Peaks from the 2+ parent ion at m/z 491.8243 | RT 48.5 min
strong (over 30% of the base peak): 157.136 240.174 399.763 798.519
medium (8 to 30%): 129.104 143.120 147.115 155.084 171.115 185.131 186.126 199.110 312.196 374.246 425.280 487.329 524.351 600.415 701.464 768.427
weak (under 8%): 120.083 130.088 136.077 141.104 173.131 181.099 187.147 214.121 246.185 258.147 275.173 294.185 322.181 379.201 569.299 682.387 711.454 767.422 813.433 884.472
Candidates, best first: {"AIPTLLVQK": "firm"}
Calculated mass: 981.6223 Da
Observed mass: 981.634 Da
Assignments: y1-H2O at 129.104, y1-NH3 at 130.088, y1 at 147.115, a2 at 157.136, int PT-CO at 171.115, int PT-H2O at 181.099, b2 at 185.131, int PT at 199.110, y2-NH3 at 258.147, y2 at 275.173, int IPT-H2O at 294.185, int IPT at 312.196, y3 at 374.246, y7²⁺ at 399.763, int IPTL at 425.280, y4 at 487.329, int PTLLV at 524.351, y5 at 600.415, y6 at 701.464, y7 at 798.519

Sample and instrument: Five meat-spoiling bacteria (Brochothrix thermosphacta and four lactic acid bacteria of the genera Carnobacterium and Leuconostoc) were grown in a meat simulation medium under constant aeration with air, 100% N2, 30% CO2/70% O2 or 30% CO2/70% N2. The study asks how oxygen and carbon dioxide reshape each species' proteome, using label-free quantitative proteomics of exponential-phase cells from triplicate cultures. Experimental condition: material: bacterial cells; medium: meat simulation medium; time: exponential growth phase. Proteolytic enzyme: trypsin. Acquisition: HCD on Q Exactive HF-X.